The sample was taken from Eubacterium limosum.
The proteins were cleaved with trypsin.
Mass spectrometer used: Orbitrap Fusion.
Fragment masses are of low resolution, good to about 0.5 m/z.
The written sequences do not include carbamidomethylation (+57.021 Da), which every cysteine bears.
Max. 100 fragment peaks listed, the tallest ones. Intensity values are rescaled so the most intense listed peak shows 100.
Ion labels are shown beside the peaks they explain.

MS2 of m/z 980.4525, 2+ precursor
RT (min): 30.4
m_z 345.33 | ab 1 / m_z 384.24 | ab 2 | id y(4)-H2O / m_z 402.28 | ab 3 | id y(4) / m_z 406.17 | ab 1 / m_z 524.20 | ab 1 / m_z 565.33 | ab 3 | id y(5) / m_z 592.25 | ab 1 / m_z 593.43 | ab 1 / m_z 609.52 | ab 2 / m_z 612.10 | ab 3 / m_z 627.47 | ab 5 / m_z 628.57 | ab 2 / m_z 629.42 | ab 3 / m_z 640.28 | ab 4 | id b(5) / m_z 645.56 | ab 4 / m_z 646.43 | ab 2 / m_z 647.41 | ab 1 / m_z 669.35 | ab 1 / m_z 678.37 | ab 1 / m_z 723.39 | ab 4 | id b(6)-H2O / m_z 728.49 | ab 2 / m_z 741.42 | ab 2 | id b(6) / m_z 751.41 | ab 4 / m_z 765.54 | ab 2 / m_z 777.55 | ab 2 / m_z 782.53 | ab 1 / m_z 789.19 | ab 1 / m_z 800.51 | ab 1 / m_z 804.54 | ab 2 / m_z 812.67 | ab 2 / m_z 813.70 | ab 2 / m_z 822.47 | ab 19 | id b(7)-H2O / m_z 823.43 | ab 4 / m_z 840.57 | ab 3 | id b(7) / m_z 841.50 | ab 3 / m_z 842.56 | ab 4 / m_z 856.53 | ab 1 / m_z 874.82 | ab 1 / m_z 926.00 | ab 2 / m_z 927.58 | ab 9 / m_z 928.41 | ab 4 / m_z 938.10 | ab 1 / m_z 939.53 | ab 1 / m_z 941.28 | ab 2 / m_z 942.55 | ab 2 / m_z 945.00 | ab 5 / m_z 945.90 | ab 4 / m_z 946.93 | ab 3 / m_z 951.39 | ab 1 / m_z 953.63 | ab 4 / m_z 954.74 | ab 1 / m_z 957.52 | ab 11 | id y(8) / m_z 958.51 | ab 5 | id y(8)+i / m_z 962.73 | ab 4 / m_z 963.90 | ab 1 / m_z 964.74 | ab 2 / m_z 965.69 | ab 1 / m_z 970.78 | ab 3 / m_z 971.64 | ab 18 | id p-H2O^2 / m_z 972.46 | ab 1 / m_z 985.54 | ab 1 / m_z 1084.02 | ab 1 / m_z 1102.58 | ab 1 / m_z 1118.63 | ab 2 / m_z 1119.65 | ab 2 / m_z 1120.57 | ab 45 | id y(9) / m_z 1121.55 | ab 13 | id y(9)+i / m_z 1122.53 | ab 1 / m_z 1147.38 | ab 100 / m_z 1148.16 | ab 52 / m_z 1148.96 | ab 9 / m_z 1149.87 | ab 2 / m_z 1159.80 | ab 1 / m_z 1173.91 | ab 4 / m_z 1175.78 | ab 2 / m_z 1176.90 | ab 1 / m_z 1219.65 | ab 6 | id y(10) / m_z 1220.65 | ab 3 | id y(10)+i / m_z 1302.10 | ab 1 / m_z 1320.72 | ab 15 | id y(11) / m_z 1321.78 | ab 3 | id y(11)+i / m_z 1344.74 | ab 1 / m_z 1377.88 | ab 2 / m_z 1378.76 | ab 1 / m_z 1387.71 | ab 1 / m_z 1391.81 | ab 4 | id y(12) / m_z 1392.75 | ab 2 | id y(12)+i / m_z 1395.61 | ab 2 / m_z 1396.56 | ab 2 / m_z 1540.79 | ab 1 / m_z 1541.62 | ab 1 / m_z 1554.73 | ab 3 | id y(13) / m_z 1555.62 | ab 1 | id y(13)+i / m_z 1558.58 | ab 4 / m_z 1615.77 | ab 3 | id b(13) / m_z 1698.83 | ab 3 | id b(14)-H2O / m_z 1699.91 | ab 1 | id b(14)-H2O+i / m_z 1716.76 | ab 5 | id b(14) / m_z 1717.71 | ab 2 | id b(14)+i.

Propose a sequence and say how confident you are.
1. YLEYATVYDNYYGTPK | 99%

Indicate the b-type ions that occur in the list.
b5, b6, b7, b13 and b14.

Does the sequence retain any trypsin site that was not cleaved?
It has none.